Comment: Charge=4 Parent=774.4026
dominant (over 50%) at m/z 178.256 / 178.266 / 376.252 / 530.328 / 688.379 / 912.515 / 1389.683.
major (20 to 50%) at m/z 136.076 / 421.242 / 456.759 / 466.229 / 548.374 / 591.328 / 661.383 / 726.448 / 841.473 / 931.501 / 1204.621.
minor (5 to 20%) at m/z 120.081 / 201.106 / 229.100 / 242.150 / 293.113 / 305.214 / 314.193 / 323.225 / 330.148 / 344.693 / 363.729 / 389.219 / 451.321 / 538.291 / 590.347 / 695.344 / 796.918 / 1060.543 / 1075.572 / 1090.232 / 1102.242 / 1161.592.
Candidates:
1. [TMTpro]-APGPVDAYEIQFIPMTEGVSPPFTAR (prob. 99%)
Mods: a TMTpro tag on the N-terminus
Formula: C136[13C]7H217N31[15N]2O41S
Bond coverage: 13 of 25
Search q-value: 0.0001
Measured neutral mass: 3093.581 Da
Order not fixed by the main ion series: P2-G3, P4-V5, I10-I13, P14-M15, G18-S20, P22-R26
Annotation:
* 120.081 = immonium F
* 136.076 = immonium Y
* 201.106 = internal PM-CO
* 229.100 = internal PM
* 242.150 = internal IQ
* 293.113 = internal YE
* 305.214 = whole tag
* 330.148 = internal PMT
* 344.693 = y6++
* 376.252 = b1
* 389.219 = internal IQF
* 466.229 = internal PGPVD
* 530.328 = b3
* 591.328 = y5
* 688.379 = y6
* 695.344 = y13++
* 726.448 = b5
* 841.473 = b6
* 912.515 = b7
* 931.501 = y9
* 1060.543 = y10
* 1075.572 = b8
* 1161.592 = y11
* 1204.621 = b9
* 1389.683 = y13

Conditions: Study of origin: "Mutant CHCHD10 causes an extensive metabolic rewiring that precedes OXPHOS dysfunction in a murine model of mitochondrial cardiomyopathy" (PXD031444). This sample is of Mus musculus origin. The sample: material: heart. The sample was digested using trypsin. Instrument used: Orbitrap Fusion Lumos. Fragmentation used: HCD.